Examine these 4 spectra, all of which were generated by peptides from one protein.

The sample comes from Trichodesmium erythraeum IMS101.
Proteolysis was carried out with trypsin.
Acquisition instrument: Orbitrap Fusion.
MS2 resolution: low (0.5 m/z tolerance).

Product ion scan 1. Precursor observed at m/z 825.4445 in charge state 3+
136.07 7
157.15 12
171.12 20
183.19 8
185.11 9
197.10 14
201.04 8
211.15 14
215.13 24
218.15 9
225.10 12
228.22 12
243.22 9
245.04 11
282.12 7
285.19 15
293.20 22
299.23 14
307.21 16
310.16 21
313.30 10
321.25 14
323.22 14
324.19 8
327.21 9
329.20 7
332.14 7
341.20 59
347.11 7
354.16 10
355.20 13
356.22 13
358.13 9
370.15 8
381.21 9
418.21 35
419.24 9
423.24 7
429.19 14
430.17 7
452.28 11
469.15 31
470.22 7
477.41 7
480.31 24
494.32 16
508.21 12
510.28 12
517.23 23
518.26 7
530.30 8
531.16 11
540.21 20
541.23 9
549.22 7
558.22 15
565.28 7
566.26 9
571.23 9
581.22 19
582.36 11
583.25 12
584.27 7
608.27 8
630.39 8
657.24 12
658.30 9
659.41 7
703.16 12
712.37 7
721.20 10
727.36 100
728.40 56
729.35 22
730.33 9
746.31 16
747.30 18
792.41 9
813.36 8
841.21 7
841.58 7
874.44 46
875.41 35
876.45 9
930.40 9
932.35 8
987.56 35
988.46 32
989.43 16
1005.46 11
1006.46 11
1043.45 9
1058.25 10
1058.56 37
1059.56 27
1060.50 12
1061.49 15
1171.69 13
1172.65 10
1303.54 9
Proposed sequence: EIEDAYNLGINAIALFPLVAEAK
Estimated confidence: 99%
Lower-ranked matches: none close
Annotation:
ion	m/z
y7+	727.36
y7+ M+1	728.40
y8+	874.44
y10+	1058.56
y9+	987.56
y4+	418.21
b4-H2O+	469.15
y10+ M+1	1059.56
a2+	215.13
y5+	517.23
b5-H2O+	540.21
b5+	558.22
y11+	1171.69
b2-H2O+	225.10
b9+	1005.46
y11+ M+1	1172.65
b6+	721.20
b12+	1303.54
b8-H2O+	930.40
y2+	218.15
b5-H2O+ M+1	541.23
y4+ M+1	419.24
y2-NH3+	201.04
y6+	630.39
y3+	347.11
y3-H2O+	329.20
y5+ M+1	518.26
b4-H2O+ M+1	470.22
immonium Y	136.07

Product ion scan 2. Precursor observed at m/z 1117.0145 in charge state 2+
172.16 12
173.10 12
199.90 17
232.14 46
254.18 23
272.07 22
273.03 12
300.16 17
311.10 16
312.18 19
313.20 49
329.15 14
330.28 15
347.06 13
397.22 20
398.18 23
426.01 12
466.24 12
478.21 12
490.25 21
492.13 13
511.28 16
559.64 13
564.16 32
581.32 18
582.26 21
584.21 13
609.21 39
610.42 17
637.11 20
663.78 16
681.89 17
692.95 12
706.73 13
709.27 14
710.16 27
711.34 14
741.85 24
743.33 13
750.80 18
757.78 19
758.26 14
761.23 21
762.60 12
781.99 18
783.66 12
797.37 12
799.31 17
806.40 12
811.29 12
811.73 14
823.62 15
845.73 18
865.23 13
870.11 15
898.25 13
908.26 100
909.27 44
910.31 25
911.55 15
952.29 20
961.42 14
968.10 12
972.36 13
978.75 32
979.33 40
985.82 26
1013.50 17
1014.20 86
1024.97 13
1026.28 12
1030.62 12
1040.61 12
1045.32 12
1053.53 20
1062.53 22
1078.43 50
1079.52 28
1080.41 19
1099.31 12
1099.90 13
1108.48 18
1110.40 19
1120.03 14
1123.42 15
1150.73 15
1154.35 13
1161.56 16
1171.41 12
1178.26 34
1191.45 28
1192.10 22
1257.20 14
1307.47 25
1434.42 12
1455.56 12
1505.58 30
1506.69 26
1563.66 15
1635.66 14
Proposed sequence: QALSQAEAGADIVAPSDMMDGR
Estimated confidence: 99%
Lower-ranked matches: none close
Annotation:
ion	m/z
y8+	908.26
y10+	1078.43
b3+	313.20
y2+	232.14
y8+ M+1	909.27
y9+	979.33
y5+	609.21
y15+	1505.58
y11+	1191.45
y10+ M+1	1079.52
y15+ M+1	1506.69
b6-NH3+	582.26
b6-H2O+	581.32
b8+	799.31
b5-NH3+	511.28
y3-H2O+	329.15
y3+	347.06
y7+	811.29
y4+	478.21
a2+	172.16

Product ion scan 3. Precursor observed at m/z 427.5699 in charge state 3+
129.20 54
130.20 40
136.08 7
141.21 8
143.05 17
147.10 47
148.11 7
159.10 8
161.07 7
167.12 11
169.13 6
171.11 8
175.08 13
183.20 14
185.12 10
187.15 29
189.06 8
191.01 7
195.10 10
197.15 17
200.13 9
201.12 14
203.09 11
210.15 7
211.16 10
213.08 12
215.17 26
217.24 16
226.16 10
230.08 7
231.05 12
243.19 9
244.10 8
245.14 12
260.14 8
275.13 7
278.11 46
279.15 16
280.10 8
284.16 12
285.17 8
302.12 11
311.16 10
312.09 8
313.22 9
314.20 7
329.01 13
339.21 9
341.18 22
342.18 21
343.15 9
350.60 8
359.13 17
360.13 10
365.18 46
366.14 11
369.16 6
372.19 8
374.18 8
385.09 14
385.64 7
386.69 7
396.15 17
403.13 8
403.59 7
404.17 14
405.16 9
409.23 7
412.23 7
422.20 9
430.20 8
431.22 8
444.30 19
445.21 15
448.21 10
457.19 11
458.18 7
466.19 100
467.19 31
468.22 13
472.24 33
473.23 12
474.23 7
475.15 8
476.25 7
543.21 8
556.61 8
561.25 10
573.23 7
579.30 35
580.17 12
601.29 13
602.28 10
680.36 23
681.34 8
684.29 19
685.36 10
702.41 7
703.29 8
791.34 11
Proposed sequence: KVMLETLTSMK
Estimated confidence: 99%
Lower-ranked matches: none close
Annotation:
ion	m/z
y4+	466.19
y1+	147.10
y2+	278.11
y3+	365.18
y5+	579.30
b4+	472.24
y4+ M+1	467.19
y6+	680.36
b3-H2O+ or y6++	341.18
a4+	444.30
b3+	359.13
b5+	601.29
b4+ M+1	473.23
y5+ M+1	580.17
y3+ M+1	366.14
y4-H2O+	448.21
b2-NH3+	211.16
a2+	200.13
y6+ M+1	681.34
y2-H2O+	260.14
b2-H2O+	210.15
b6+	702.41

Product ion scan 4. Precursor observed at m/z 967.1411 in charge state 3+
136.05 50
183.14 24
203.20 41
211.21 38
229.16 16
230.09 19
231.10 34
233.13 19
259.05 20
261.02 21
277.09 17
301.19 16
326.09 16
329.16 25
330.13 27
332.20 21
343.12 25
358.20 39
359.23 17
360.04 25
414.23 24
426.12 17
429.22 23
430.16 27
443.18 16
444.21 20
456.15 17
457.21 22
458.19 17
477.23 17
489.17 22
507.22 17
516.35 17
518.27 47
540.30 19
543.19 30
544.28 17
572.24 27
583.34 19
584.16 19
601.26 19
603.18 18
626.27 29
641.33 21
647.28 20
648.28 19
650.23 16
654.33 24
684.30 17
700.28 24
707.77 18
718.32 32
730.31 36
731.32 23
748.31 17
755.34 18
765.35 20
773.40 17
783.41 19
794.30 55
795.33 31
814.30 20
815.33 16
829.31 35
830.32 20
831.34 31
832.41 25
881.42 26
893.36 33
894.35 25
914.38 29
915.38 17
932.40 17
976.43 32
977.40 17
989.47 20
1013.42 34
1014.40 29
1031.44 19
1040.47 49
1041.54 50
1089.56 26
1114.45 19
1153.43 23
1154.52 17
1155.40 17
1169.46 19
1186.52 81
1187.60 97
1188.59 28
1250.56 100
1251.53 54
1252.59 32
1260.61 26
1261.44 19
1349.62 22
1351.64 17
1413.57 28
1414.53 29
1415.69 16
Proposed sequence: MVEETQLTVNDLIYPLFVM(ox)EGEGQK
Estimated confidence: 99%
Lower-ranked matches: none close
Annotation:
ion	m/z
y11+	1250.56
y7+	794.30
y11+ M+1	1251.53
immonium Y	136.05
y9+	1040.47
y5+	518.27
a2+	203.20
b2+	231.10
b9-H2O+	1013.42
y8+	893.36
b6+	718.32
y7+ M+1	795.33
b7+	831.34
y12+ M+1	1414.53
b8-H2O+	914.38
y12+	1413.57
b5-H2O+	572.24
b11+	1260.61
b3+	360.04
b6-H2O+	700.28
y10+	1153.43
b4+	489.17
y3+	332.20
y6+	647.28
b7-NH3+	814.30
y4-NH3+	444.21
b9+	1031.44
b11+ M+1	1261.44
y12++	707.77
y10+ M+1	1154.52
b8+	932.40
y4-H2O+	443.18

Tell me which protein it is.
Delta-aminolevulinic acid dehydratase (Tery_4608, Q10VZ2).

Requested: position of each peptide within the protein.
MVEETQLTVNDLIYPLFVMEGEGQK (27-51), EIEDAYNLGINAIALFPLVAEAK (71-93), QALSQAEAGADIVAPSDMMDGR (160-181), KVMLETLTSMK (303-313).

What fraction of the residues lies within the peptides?
81 of 333 residues, which is 24%.